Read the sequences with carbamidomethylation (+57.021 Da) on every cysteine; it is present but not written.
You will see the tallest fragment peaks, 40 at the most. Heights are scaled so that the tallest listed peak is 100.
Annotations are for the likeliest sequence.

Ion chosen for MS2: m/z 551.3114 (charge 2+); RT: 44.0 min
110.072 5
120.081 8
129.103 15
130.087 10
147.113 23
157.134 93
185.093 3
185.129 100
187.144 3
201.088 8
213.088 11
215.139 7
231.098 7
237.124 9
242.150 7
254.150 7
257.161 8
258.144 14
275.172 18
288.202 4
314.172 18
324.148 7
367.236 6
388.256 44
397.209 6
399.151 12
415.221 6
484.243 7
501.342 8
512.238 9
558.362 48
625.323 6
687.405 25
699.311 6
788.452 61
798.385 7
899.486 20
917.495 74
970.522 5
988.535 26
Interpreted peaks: y1 at 147.113; y2 at 275.172; y3 at 388.256; y4 at 501.342; y5 at 558.362; y6 at 687.405; y7 at 788.452; y8 at 917.495; y9 at 988.535; b2 at 185.129; b3 at 314.172; b4 at 415.221; y1-H2O at 129.103; y1-NH3 at 130.087; y2-H2O at 257.161; y2-NH3 at 258.144; y8-H2O at 899.486; y9-H2O at 970.522; b4-H2O at 397.209; a2 at 157.134; internal AE at 201.088; internal ET-H2O at 213.088; internal ET at 231.098; internal LQ at 242.150
Assignment: LAETEGILQK, probability 99%
Modifications: none; Chemical formula: C48H84N12O17; Monoisotopic mass: 1100.6077 Da; Error: +0.5 ppm; Explained intensity: 86%; Backbone bonds with an ion: 9 of 9; From protein: Kinectin (KTN1, Q86UP2); Protein positions: 1143-1152; Protein's organism: Homo sapiens; Measured neutral mass: 1100.608 Da

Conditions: Organism(s): Homo sapiens. The fragments were produced by HCD.